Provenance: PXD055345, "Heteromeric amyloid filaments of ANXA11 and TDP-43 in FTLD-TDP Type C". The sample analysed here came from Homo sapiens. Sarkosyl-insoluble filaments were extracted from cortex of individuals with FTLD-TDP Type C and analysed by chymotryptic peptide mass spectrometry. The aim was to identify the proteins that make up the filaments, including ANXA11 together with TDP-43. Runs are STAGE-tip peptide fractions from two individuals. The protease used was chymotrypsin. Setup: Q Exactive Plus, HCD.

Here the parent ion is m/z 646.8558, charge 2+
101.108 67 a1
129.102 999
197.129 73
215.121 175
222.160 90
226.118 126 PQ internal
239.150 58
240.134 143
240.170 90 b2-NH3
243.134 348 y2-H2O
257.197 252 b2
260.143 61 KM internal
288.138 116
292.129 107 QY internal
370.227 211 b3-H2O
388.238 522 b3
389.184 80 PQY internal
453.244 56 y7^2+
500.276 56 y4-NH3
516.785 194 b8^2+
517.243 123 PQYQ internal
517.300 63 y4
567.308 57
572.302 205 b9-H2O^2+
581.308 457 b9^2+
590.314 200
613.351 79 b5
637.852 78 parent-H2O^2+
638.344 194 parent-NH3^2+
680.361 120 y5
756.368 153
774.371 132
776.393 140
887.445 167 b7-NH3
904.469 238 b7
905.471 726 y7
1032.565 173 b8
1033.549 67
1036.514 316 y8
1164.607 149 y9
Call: KKMPQYQKEL, 99%
Elemental formula: C58H97N15O16S | Intensity explained: 69% | Neutral mass: 1291.697 Da | Residues the ladder does not order: P4-Q5